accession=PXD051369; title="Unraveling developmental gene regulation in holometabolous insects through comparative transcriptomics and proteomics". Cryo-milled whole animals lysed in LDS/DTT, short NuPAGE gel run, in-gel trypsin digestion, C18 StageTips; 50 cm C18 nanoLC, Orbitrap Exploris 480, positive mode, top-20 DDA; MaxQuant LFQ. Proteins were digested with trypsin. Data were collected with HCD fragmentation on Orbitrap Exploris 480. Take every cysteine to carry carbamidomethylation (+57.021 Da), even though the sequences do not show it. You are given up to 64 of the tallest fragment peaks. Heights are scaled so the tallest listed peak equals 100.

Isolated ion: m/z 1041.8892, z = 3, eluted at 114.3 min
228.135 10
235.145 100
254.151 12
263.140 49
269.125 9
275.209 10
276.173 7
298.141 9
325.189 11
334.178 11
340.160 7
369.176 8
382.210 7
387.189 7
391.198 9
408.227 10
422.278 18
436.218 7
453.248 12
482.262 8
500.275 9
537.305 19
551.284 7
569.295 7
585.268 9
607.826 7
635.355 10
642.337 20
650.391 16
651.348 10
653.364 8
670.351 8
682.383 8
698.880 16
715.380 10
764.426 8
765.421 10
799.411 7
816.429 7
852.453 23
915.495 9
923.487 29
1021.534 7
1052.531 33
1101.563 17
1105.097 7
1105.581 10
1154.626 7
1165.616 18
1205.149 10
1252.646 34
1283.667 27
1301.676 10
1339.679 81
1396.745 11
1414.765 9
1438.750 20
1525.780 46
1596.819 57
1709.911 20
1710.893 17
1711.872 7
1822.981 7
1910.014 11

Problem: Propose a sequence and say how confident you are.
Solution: YVAGPNLTVADLSLIASVSSLEASDIDFKK
Match confidence: almost certain

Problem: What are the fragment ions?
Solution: NL internal at 228.14, a2 at 235.15, b2 at 263.14, GPN internal at 269.13, y2 at 275.21, FK internal at 276.17, PNL internal at 325.19, b3 at 334.18, GPNL internal at 382.21, TVAD internal at 387.19, b4 at 391.20, y3 at 422.28, y4 at 537.31, b6-NH3 at 585.27, y5 at 650.39, b7 at 715.38, y6 at 765.42, b8 at 816.43, y7 at 852.45, b9 at 915.50, y8 at 923.49, y9 at 1052.53, b11 at 1101.56, y21^2 at 1105.10, y22^2 at 1154.63, y10 at 1165.62, y23^2 at 1205.15, y11 at 1252.65, b13-H2O at 1283.67, b13 at 1301.68, y12 at 1339.68, b14-H2O at 1396.75, b14 at 1414.77, y13 at 1438.75, y14 at 1525.78, y15 at 1596.82, y16 at 1709.91, y17 at 1822.98, y18 at 1910.01

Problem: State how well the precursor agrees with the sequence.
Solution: m/z calculated: 1041.8868. Resulting error: +2.3 ppm.

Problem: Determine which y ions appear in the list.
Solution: y2, y3, y4, y5, y6, y7, y8, y9, y10, y11, y12, y13, y14, y15, y16, y17, y18, y21, y22 and y23.

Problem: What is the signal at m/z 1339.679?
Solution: It is y12 at m/z 1339.679: the last 12 residues (SSLEASDIDFKK), charge 1+.